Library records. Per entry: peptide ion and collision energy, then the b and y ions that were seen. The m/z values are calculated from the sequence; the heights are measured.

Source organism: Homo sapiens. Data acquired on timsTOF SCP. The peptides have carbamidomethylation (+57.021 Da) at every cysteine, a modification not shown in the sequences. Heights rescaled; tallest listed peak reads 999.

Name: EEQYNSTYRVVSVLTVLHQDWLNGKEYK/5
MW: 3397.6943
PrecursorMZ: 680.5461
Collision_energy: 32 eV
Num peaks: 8
310.176 736 y2
519.274 944 y8++
709.347 428 y11++
738.378 999 y6
765.889 648 y12++
815.423 724 y13++
922.489 758 y15++
1280.627 252 y10

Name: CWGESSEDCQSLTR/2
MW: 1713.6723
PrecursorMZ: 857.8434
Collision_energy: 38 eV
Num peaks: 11
276.167 999 y2
347.117 864 b2
389.251 639 y3
404.139 819 b3
533.181 738 b4
604.341 477 y5
620.213 981 b5
764.372 927 y6
1095.474 441 y9
1182.505 279 y10
1368.570 432 y12

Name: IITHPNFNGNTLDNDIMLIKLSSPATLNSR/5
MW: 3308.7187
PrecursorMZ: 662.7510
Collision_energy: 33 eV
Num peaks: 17
376.194 378 y3
379.711 528 y7++
412.227 806 b7++
465.282 628 b4
489.278 307 y4
587.333 471 y11++
590.326 628 y5
643.875 728 y12++
661.363 457 y6
700.417 999 y13++
758.416 478 y7
776.381 478 b14++
833.895 692 b15++
845.448 364 y8
932.480 243 y9
994.528 350 y18++
1045.564 235 y10

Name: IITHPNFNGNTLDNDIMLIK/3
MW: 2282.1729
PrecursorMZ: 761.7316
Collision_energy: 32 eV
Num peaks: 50
227.175 155 b2
260.197 171 y2
328.223 104 b3
338.692 99 b6++
373.281 155 y3
412.227 71 b7++
423.741 62 y7++
465.282 177 b4
469.248 74 b8++
481.255 72 y8++
497.759 198 b9++
504.321 308 y4
537.797 309 y9++
554.780 387 b10++
562.335 19 b5
588.321 221 y10++
605.304 785 b11++
617.405 145 y5
645.342 149 y11++
661.846 205 b12++
673.853 155 y12++
676.378 171 b6
719.360 76 b13++
730.874 74 y13++
732.432 124 y6
776.381 78 b14++
804.409 42 y14++
823.446 188 b7
833.895 202 b15++
846.475 353 y7
861.430 8 y15++
890.437 56 b16++
909.956 106 y16++
937.489 127 b8
955.957 165 b17++
961.502 999 y8
978.486 20 y17++
994.510 164 b9
1012.499 134 b18++
1029.010 113 y18++
1069.041 54 b19++
1074.586 192 y9
1085.552 37 y19++
1108.553 332 b10
1175.634 75 y10
1209.601 93 b11
1289.677 38 y11
1322.685 19 b12
1346.698 36 y12
1437.712 22 b13

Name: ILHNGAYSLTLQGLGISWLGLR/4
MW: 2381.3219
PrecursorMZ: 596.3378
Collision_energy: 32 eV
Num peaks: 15
345.224 504 y3
364.234 114 b3
458.309 818 y4
478.277 409 b4
535.299 542 b5
606.336 875 b6
644.388 514 y5
656.356 999 b12++
684.867 818 b13++
731.420 676 y6
769.399 714 b7
856.431 447 b8
901.525 647 y8
969.515 504 b9
1070.563 238 b10

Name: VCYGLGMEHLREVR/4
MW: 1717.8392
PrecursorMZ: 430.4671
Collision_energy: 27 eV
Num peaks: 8
274.187 802 y2
405.241 666 y6++
480.191 273 b4
563.793 717 y9++
620.335 999 y10++
648.846 879 y11++
672.415 307 y5
730.377 956 y12++

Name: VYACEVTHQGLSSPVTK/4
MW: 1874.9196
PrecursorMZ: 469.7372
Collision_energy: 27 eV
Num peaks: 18
248.160 999 y2
263.139 468 b2
334.176 359 b3
347.229 788 y3
444.282 512 y4
494.207 352 b4
527.288 563 y10++
531.314 538 y5
573.256 416 b10++
577.812 448 y11++
618.346 890 y6
623.249 474 b5
691.867 557 y13++
731.430 365 y7
771.883 359 y14++
788.451 602 y8
807.401 327 y15++
916.510 659 y9